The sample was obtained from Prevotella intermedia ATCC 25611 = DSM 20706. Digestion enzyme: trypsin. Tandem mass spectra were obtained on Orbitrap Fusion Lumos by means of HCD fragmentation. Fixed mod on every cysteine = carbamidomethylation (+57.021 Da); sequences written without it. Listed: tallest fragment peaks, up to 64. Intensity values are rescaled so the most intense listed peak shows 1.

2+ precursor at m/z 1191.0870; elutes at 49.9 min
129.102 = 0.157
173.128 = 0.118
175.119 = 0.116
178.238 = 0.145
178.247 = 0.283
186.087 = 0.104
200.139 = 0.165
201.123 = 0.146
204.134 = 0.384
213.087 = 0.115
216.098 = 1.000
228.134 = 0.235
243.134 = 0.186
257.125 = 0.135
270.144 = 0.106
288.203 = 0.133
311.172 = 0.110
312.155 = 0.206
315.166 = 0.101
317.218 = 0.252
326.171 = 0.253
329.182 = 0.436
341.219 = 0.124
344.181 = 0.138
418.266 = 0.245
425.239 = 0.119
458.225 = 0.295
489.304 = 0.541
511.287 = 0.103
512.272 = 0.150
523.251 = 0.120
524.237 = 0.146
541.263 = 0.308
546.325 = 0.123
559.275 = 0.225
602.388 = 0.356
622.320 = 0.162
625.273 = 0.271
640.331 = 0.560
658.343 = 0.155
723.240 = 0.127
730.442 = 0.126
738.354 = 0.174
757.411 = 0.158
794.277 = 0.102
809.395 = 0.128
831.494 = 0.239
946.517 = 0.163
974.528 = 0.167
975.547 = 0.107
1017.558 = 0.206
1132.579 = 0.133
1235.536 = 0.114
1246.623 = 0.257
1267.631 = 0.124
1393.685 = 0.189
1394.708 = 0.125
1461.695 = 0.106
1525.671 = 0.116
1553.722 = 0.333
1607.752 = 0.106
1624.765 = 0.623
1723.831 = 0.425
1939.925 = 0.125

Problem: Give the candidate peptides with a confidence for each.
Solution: SQIETVVACFNDADTQIATLGK
Confidence: very strong
Alternative assignments: n/a

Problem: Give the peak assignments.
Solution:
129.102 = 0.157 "y1-H2O"
173.128 = 0.118 "internal TV-CO"
175.119 = 0.116 "?"
178.238 = 0.145 "?"
178.247 = 0.283 "?"
186.087 = 0.104 "?"
200.139 = 0.165 "?"
201.123 = 0.146 "internal TV"
204.134 = 0.384 "y2"
213.087 = 0.115 "?"
216.098 = 1.000 "b2"
228.134 = 0.235 "?"
243.134 = 0.186 "internal IE"
257.125 = 0.135 "?"
270.144 = 0.106 "?"
288.203 = 0.133 "?"
311.172 = 0.110 "b3-H2O"
312.155 = 0.206 "b3-NH3"
315.166 = 0.101 "?"
317.218 = 0.252 "y3"
326.171 = 0.253 "internal IET-H2O"
329.182 = 0.436 "b3"
341.219 = 0.124 "?"
344.181 = 0.138 "internal IET"
418.266 = 0.245 "y4"
425.239 = 0.119 "?"
458.225 = 0.295 "b4"
489.304 = 0.541 "y5"
511.287 = 0.103 "?"
512.272 = 0.150 "?"
523.251 = 0.120 "?"
524.237 = 0.146 "?"
541.263 = 0.308 "b5-H2O"
546.325 = 0.123 "?"
559.275 = 0.225 "b5"
602.388 = 0.356 "y6"
622.320 = 0.162 "?"
625.273 = 0.271 "?"
640.331 = 0.560 "b6-H2O"
658.343 = 0.155 "b6"
723.240 = 0.127 "?"
730.442 = 0.126 "y7"
738.354 = 0.174 "?"
757.411 = 0.158 "b7"
794.277 = 0.102 "?"
809.395 = 0.128 "?"
831.494 = 0.239 "y8"
946.517 = 0.163 "y9"
974.528 = 0.167 "?"
975.547 = 0.107 "?"
1017.558 = 0.206 "y10"
1132.579 = 0.133 "y11"
1235.536 = 0.114 "?"
1246.623 = 0.257 "y12"
1267.631 = 0.124 "?"
1393.685 = 0.189 "y13"
1394.708 = 0.125 "?"
1461.695 = 0.106 "?"
1525.671 = 0.116 "?"
1553.722 = 0.333 "y14"
1607.752 = 0.106 "?"
1624.765 = 0.623 "y15"
1723.831 = 0.425 "y16"
1939.925 = 0.125 "?"

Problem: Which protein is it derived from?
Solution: 3-deoxy-manno-octulosonate cytidylyltransferase (kdsB, A0AAD1BKP8), residues 107 to 128.

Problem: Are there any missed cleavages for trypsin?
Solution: None were missed.

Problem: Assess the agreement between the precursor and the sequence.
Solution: theoretical_mz=1191.0863; error=+0.6 ppm.

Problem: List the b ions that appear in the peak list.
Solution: b2, b3, b4, b5, b6 and b7.